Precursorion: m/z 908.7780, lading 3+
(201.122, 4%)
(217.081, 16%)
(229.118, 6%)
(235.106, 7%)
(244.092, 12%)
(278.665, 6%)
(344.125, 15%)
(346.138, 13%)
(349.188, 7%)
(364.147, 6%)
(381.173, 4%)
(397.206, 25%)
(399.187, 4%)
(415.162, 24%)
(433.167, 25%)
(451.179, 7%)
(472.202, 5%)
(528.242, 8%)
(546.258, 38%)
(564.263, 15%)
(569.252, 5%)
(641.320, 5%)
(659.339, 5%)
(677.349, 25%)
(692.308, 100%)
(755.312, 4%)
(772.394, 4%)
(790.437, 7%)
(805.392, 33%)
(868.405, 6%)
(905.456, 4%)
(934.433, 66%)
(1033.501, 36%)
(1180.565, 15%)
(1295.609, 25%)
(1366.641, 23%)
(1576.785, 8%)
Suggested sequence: DTFSLILDENPLADFVELPMDAMK - firm
Error: +1.7 ppm; Intensity explained: 93%; Bond coverage: 16 of 23; Taxon: Saccharomyces cerevisiae; Measured neutral mass: 2723.312 Da; Residues whose order the peaks leave open: D1-T2, E9-N10, P11-L12, P19-D21, A22-K24
Fragment annotation:
int(SL)	201.122
b2	217.081
int(LD)	229.118
int(FS)	235.106
int(EN)	244.092
int(PMD)	344.125
b3-H2O	346.138
y3	349.188
b3	364.147
int(PLAD)	397.206
int(PMDA)	415.162
b4-H2O	433.167
b4	451.179
int(LDEN)	472.202
b5-H2O	546.258
b5	564.263
b6-H2O	659.339
b6	677.349
y6	692.308
b7	790.437
y7	805.392
b8	905.456
y8	934.433
y9	1033.501
y10	1180.565
y11	1295.609
y12	1366.641
y14	1576.785

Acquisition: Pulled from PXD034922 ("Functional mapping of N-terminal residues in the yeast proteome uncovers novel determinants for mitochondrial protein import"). Sample source (organism): Saccharomyces cerevisiae. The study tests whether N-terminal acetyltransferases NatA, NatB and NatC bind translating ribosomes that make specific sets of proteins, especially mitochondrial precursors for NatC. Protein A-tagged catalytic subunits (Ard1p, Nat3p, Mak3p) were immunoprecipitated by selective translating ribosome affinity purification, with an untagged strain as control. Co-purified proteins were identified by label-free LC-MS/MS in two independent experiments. Sample details: strain: BY4741; material: cells; genotype: ARD1-protein A tagged; treatment: bait Ard1p (NatA); extract: IgG affinity purification of translating ribosomes (sel-TRAP). Proteins were digested with trypsin. Mass spectrometer Q Exactive, fragmentation HCD.